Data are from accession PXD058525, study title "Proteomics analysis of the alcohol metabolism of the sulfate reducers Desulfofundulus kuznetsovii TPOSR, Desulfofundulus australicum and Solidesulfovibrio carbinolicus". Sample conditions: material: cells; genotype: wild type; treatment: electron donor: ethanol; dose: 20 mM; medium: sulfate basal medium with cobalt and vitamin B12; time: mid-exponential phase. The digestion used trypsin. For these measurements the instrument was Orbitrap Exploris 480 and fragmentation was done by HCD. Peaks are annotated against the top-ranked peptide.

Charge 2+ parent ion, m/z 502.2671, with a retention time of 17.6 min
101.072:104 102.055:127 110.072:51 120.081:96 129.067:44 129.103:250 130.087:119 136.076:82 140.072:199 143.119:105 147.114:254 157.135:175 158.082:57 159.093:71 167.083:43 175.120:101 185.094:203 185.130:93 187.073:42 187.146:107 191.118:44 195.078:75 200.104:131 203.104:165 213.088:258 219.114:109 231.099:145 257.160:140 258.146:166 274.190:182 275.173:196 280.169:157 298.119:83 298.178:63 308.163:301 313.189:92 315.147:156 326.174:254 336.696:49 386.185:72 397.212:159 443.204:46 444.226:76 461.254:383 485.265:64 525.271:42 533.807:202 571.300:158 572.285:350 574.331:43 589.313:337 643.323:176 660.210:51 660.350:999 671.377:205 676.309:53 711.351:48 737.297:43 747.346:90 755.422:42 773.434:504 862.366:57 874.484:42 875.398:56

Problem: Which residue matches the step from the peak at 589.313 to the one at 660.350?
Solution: The spacing comes out at 71.037. That corresponds to alanine (A), residue mass 71.037.

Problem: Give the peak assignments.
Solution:
- 101.072: immonium Q
- 102.055: a1
- 129.103: y1-H2O
- 130.087: y1-NH3
- 147.114: y1
- 157.135: internal LA-CO
- 159.093: immonium W
- 185.130: internal LA
- 200.104: internal AQ
- 203.104: a2
- 213.088: b2-H2O
- 231.099: b2
- 257.160: y2-H2O
- 258.146: y2-NH3
- 275.173: y2
- 313.189: internal LAQ
- 315.147: internal QW
- 326.174: b3-H2O
- 386.185: internal AQW
- 397.212: b4-H2O
- 443.204: internal QWQ
- 444.226: y3-NH3
- 461.254: y3
- 525.271: b5-H2O
- 571.300: y4-H2O
- 572.285: y4-NH3
- 589.313: y4
- 643.323: y5-NH3
- 660.350: y5
- 711.351: b6-H2O
- 773.434: y6
- 874.484: y7

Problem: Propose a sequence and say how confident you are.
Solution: ETLAQWQK [secure]

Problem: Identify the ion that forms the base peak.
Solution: The annotation at m/z 660.350 is y5, which stands for the last 5 residues (AQWQK), charge 1+.